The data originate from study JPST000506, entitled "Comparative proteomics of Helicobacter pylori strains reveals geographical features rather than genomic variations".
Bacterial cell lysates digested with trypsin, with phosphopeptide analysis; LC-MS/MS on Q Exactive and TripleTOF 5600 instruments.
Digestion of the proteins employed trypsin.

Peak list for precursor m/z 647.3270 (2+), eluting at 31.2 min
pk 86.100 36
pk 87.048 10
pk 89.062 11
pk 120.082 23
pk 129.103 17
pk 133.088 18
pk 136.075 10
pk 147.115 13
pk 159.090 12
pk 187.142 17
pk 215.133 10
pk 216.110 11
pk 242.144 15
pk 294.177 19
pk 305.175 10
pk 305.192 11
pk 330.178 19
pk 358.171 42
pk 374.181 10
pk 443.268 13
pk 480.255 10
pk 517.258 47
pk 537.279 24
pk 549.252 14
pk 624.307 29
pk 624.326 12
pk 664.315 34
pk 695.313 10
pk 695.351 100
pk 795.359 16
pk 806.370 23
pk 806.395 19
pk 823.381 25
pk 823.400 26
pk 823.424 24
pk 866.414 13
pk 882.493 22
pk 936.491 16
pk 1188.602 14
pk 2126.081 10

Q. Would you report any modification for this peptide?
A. Yes, the peptide is modified: cyclisation to pyroglutamate on the N-terminus.

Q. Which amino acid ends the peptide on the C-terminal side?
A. K = lysine.

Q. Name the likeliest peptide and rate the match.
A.
- (pyro)-QFVLQASGWFK (prob. 0.99)

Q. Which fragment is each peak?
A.
695.35 y6
358.17 b3
624.31 y5
823.40 y7
537.28 y4
120.08 Imm-F
806.37 y7-NH3
294.18 y2
330.18 a3
936.49 y8
159.09 Imm-W
480.26 y3

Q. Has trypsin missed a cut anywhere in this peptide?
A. The peptide contains none.

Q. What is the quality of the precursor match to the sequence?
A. The m/z should be 647.3350 in theory, so the error is -12.3 ppm.

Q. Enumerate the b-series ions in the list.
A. b3.

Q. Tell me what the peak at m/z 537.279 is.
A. Ion y4 is the peak at m/z 537.279: the last 4 residues (GWFK), charge 1+.